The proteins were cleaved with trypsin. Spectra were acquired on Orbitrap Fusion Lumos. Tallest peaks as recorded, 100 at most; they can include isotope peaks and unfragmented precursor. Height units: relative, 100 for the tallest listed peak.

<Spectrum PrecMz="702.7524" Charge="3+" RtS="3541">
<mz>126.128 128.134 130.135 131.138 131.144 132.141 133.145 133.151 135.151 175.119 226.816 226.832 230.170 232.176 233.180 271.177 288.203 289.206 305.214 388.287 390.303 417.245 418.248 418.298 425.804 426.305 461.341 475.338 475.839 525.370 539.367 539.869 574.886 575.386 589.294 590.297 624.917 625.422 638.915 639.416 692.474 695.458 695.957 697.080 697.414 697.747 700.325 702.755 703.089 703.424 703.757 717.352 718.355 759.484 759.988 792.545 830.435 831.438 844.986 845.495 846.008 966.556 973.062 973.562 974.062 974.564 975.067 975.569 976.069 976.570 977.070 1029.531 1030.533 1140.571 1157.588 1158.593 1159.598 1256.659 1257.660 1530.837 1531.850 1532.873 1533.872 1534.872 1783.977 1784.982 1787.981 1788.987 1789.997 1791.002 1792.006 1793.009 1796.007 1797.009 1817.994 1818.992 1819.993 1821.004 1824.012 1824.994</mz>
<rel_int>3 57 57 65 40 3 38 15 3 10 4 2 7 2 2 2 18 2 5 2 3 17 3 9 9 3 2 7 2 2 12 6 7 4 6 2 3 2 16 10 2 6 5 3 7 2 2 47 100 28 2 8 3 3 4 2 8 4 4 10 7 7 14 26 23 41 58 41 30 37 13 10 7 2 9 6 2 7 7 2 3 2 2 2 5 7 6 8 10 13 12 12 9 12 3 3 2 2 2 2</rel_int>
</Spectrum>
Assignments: 175.119 [y1 +R], 288.203 [y2 +I], 417.245 [y3 +E], 589.294 [y5 +GD], 717.352 [y6 +Q], 830.435 [y7 +I], 1029.531 [y9 +AQ], 1157.588 [y10 +Q], 1256.659 [y11 +V], 844.986 [y12^2+ +K(tmtpro)], 418.298 [b1 +(tmtpro)-L], 425.804 [b2^2+ +K(tmtpro)], 475.338 [b3^2+ +V], 539.367 [b4^2+ +Q], 574.886 [b5^2+ +A], 638.915 [b6^2+ +Q], 695.458 [b7^2+ +I], 759.484 [b8^2+ +Q], 271.177 [y2-NH3], 700.325 [y6-NH3], 1140.571 [y10-NH3], 390.303 [a1], 697.080 [prec-NH3^3+], 702.755 [prec^3+], 305.214 [whole tag], 126.128 [reporter], 128.134 [reporter], 130.135 [reporter], 131.138 [reporter], 131.144 [reporter], 132.141 [reporter], 133.145 [reporter], 133.151 [reporter], 135.151 [reporter], 289.206 [y2 iso1], 418.248 [y3 iso1], 426.305 [b2^2+ iso1], 475.839 [b3^2+ iso1], 539.869 [b4^2+ iso1], 575.386 [b5^2+ iso1], 590.297 [y5 iso1], 639.416 [b6^2+ iso1], 695.957 [b7^2+ iso1], 697.414 [prec-NH3^3+ iso1], 697.747 [prec-NH3^3+ iso2], 703.089 [prec^3+ iso1], 703.424 [prec^3+ iso2], 703.757 [prec^3+ iso3], 718.355 [y6 iso1], 759.988 [b8^2+ iso1], 831.438 [y7 iso1], 1030.533 [y9 iso1], 1158.593 [y10 iso1], 1159.598 [y10 iso2], 1257.660 [y11 iso1]
Call: (tmtpro)-LK(tmtpro)VQAQIQGDEIR
Estimated confidence: 99%
Alternatives: nothing close
Formula: C80[13C]14H162N22[15N]4O27
Precursor mass error: -4.7 ppm
Matched intensity: 61%